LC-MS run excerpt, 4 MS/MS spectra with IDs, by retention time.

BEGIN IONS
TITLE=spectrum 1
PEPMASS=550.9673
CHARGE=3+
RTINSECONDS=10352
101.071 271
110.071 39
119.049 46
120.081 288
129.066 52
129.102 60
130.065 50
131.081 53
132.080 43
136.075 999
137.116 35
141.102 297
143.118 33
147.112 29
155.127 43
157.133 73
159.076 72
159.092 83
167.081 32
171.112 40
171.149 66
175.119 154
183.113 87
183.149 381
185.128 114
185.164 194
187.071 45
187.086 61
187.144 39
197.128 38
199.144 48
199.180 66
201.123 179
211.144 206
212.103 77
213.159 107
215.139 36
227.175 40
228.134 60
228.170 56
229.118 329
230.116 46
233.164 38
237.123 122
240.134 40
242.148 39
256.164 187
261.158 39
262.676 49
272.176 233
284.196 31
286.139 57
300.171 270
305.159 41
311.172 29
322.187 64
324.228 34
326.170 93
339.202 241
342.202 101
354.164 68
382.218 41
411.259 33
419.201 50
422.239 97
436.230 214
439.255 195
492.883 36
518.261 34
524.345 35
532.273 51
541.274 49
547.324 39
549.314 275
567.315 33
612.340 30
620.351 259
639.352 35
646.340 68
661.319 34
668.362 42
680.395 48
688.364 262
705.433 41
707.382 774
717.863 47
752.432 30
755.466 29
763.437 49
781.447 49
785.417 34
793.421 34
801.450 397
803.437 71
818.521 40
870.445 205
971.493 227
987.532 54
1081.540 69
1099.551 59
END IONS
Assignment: IN[Deamidated]LPIQTYSALNFR
Estimated confidence: 99%
Alternatives: none in contention
Intensity explained: 58%; Organism: Homo sapiens; Neutral mass: 1649.880 Da
Fragment ions:
- imm. Q, 101.07
- imm. F, 120.08
- int SA-CO, 131.08
- imm. Y, 136.08
- int AL-CO, 157.13
- int SA, 159.08
- y1, 175.12
- int LP-CO, 183.15
- int AL, 185.13
- a2, 201.12
- int LP, 211.14
- int LN, 228.13
- b2, 229.12
- int IQ, 242.15
- y2-NH3, 305.16
- y2, 322.19
- int LPI, 324.23
- int N[Deamidated]LP, 326.17
- int PIQ, 339.20
- b3, 342.20
- a4, 411.26
- y3-NH3, 419.20
- y3, 436.23
- b4, 439.26
- y9-H2O(2+), 541.27
- y4, 549.31
- y5, 620.35
- y11-H2O(2+), 646.34
- b6, 680.40
- y6, 707.38
- b7-H2O, 763.44
- b7, 781.45
- y7, 870.45
- y8, 971.49
- y9-H2O, 1081.54
- y9, 1099.55

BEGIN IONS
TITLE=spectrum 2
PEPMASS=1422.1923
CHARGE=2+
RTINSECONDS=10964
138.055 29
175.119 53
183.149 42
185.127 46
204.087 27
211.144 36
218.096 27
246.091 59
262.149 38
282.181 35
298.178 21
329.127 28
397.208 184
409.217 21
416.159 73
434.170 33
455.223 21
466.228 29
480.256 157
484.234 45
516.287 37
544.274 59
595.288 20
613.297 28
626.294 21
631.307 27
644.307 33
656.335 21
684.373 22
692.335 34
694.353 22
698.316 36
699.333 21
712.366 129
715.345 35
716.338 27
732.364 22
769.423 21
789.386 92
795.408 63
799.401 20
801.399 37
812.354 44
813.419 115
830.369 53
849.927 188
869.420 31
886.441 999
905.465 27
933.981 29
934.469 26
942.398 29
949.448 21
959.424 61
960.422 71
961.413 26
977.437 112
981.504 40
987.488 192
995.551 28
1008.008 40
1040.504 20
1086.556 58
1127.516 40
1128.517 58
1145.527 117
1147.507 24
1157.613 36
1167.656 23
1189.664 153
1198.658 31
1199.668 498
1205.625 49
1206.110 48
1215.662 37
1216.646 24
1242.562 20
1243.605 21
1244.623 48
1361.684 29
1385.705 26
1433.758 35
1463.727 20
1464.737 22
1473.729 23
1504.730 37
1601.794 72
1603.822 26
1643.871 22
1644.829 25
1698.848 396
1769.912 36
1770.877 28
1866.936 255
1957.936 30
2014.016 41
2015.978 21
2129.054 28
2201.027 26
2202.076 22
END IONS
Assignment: NMTSPIADFPAPPPYSAVTPPPDAFSR
Estimated confidence: 99%
Alternatives: none in contention
Intensity explained: 63%; Organism: Homo sapiens; Neutral mass: 2842.370 Da
Fragment ions:
- y1, 175.12
- int PI-CO, 183.15
- int IA, 185.13
- int PI, 211.14
- a2, 218.10
- b2, 246.09
- y2, 262.15
- int PIA, 282.18
- int SPI, 298.18
- b3-H2O, 329.13
- int PIAD, 397.21
- y3, 409.22
- b4-H2O, 416.16
- b4, 434.17
- y4, 480.26
- int PIADF, 544.27
- y5, 595.29
- int PPPYSA, 613.30
- b6-H2O, 626.29
- b6, 644.31
- y6, 692.34
- b7-NH3, 698.32
- b7, 715.35
- y7, 789.39
- y15(2+), 801.40
- b8-H2O, 812.35
- b8, 830.37
- y16(2+), 849.93
- y8-NH3, 869.42
- y8, 886.44
- a9, 949.45
- b9-H2O, 959.42
- b9-H2O isotope, 960.42
- b9, 977.44
- y9, 987.49
- y10, 1086.56
- b11-H2O, 1127.52
- b11, 1145.53
- y12, 1244.62
- y14, 1504.73
- y15, 1601.79
- y16, 1698.85
- y18, 1866.94
- b19, 1957.94
- y19, 2014.02

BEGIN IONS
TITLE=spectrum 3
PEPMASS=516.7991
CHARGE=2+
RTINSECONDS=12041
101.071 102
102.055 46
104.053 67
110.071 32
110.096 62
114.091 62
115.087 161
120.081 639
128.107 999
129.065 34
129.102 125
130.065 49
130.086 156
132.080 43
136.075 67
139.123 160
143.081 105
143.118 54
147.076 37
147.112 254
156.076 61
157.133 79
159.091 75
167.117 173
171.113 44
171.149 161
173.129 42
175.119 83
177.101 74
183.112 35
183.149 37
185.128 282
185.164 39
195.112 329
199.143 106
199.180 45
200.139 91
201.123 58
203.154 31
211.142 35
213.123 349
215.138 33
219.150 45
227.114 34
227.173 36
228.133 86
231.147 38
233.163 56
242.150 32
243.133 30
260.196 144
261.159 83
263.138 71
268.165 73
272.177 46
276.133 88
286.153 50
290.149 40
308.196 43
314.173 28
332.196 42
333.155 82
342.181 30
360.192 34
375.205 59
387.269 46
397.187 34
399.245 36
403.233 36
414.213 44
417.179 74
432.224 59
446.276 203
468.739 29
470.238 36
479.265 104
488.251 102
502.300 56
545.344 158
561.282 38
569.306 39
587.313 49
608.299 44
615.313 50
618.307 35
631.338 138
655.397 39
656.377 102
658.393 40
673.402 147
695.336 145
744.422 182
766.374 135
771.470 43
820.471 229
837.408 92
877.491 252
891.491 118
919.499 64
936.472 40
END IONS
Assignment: [Acetyl]-LGFQVWLK
Estimated confidence: 99%
Alternatives: none in contention
Intensity explained: 55%; Organism: Homo sapiens; Neutral mass: 1031.584 Da
Fragment ions:
- imm. Q, 101.07
- imm. F, 120.08
- a1, 128.11
- y1-H2O, 129.10
- y1-NH3, 130.09
- y1, 147.11
- imm. W, 159.09
- a2, 185.13
- b2-H2O, 195.11
- int QV-CO, 200.14
- b2, 213.12
- int QV, 228.13
- y2, 260.20
- int FQ, 276.13
- int VW, 286.15
- a3, 332.20
- int GFQ, 333.16
- b3-H2O, 342.18
- b3, 360.19
- int QVW, 414.21
- int GFQV, 432.22
- y3, 446.28
- b4-H2O, 470.24
- b4, 488.25
- y4, 545.34
- int FQVW, 561.28
- b5-H2O, 569.31
- b5, 587.31
- y5-NH3, 656.38
- y5, 673.40
- y6, 820.47
- y7, 877.49

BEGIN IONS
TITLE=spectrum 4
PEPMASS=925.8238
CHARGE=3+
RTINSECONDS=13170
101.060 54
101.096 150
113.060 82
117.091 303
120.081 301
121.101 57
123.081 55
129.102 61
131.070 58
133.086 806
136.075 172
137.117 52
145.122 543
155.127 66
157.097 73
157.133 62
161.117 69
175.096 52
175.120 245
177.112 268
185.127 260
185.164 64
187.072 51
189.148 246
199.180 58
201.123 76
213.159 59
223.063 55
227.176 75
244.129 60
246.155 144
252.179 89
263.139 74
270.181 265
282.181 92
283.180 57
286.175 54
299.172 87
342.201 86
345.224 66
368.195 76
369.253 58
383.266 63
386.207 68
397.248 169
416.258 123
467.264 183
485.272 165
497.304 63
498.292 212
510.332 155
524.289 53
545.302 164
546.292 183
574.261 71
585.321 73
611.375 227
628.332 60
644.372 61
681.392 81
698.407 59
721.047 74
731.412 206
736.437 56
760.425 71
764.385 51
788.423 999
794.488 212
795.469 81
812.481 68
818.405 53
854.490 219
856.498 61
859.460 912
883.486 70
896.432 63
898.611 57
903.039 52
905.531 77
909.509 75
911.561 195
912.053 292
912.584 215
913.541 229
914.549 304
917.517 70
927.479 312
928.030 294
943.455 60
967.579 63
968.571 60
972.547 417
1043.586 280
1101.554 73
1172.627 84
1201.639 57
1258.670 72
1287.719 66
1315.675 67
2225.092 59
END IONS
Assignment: GVLLDISGVLYDSGAGGGTAIAGSVEAVAR
Estimated confidence: 99%
Alternatives: none in contention
Intensity explained: 38%; Organism: Homo sapiens; Neutral mass: 2774.450 Da
Fragment ions:
- a2, 129.10
- imm. Y, 136.08
- b2, 157.10
- y1, 175.12
- int SGV, 244.13
- y2, 246.16
- b3, 270.18
- int TAI, 286.18
- int LLD, 342.20
- y3, 345.22
- b4, 383.27
- y8-NH3(2+), 386.21
- y4, 416.26
- b5, 498.29
- y5, 545.30
- b6, 611.38
- y6, 644.37
- b7, 698.41
- y7, 731.41
- y8, 788.42
- b9, 854.49
- y9, 859.46
- y20-NH3(2+), 896.43
- b10, 967.58
- y10, 972.55
- y11, 1043.59
- y13, 1201.64
- y14, 1258.67
- y15, 1315.68

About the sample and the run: Biological source: Homo sapiens. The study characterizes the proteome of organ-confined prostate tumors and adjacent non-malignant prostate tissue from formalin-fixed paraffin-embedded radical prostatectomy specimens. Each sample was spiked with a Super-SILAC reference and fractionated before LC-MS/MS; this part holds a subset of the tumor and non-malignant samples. FFPE tissue protein extraction, Super-SILAC heavy reference spike-in, FASP digestion, strong anion exchange (SAX) fractionation into six fractions, LC-MS/MS on Q Exactive. The sample: material: prostate tissue (FFPE radical prostatectomy); extract: whole cell protein extract, SAX fractionated; method: Super-SILAC spike-in reference, Q Exactive. Digested with trypsin. MS/MS fragmentation: HCD.